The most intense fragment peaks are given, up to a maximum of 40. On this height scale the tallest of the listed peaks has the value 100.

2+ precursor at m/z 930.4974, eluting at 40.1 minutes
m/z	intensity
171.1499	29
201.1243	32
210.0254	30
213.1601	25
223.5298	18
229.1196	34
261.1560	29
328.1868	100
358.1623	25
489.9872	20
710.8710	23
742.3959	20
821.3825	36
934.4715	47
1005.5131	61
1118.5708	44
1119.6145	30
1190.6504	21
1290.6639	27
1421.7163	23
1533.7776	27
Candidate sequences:
1. VLDIETALALC[Carbamidomethyl]DATLNK, almost certain, 99%
Mods: carbamidomethylation on C11
Formula: C80H138N20O28S
Mass error: +5.0 ppm
Bonds covered: 8 of 16
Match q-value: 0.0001
Measured neutral mass: 1858.980 Da
Stretches of unproven order: V1-L2, I4-E5, T6-A7, C11-L15, N16-K17
Fragment matches:
261.1560  y2
821.3825  y7
934.4715  y8
1005.5131  y9
1118.5708  y10
1290.6639  y12
213.1601  b2
328.1868  b3
742.3959  b7
201.1243  internal LD-28
229.1196  internal LD
358.1623  internal DIE

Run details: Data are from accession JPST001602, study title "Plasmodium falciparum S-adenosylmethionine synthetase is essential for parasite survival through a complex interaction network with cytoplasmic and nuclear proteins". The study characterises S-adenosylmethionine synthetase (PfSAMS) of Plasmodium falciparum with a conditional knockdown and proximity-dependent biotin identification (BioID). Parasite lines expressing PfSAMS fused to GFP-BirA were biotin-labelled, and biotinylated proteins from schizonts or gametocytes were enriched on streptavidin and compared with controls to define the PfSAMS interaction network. Proteins were cut into peptides with trypsin. Fragmented using HCD.